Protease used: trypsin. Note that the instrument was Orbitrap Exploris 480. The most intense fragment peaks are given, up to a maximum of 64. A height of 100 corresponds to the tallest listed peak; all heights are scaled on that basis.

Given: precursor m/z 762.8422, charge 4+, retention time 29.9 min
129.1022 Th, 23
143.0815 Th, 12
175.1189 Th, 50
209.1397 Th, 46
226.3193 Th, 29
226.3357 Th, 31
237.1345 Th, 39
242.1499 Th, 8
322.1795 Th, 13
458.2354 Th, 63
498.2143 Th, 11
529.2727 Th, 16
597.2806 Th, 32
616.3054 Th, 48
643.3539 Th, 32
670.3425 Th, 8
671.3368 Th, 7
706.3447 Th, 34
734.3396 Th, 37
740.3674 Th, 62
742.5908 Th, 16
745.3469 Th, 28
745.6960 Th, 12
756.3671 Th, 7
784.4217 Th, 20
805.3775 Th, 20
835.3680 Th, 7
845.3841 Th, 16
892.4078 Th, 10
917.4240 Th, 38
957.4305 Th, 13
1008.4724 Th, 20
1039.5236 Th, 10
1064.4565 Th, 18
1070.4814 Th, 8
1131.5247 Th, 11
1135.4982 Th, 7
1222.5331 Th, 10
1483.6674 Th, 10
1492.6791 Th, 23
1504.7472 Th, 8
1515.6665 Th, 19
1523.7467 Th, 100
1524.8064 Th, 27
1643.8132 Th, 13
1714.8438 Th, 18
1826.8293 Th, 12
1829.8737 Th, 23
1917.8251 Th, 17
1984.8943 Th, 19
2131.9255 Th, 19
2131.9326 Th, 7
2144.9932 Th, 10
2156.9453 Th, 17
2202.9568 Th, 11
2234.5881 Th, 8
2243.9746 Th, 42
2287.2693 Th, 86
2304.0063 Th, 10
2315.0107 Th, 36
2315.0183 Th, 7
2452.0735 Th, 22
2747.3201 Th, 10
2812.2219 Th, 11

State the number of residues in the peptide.
Its length is 29 residues.

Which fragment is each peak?
175.1189 is y1, 209.1397 is a2, 237.1345 is b2, 458.2354 is y4, 498.2143 is b4, 529.2727 is y5, 597.2806 is b5, 616.3054 is y6, 670.3425 is b6-CH4SO, 706.3447 is a6, 734.3396 is b6, 745.3469 is y7, 805.3775 is b7, 845.3841 is y16²⁺, 892.4078 is b8, 917.4240 is y9, 957.4305 is y18²⁺, 1064.4565 is b10, 1131.5247 is y11, 1135.4982 is b11, 1222.5331 is b12, 1826.8293 is y17, 1917.8251 is b18, 1984.8943 is y19, 2131.9255 is b20, 2156.9453 is y21, 2202.9568 is b21, 2243.9746 is y22, 2304.0063 is b22, 2315.0107 is y23, 2452.0735 is y24, 2812.2219 is y27

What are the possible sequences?
HVM[Oxidation]NVHASGDASHTARDDVDATESAPADR (99%)

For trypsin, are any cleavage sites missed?
Missed after R16; count 1.

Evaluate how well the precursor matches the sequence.
Expected m/z 762.8420; deviation +0.3 ppm.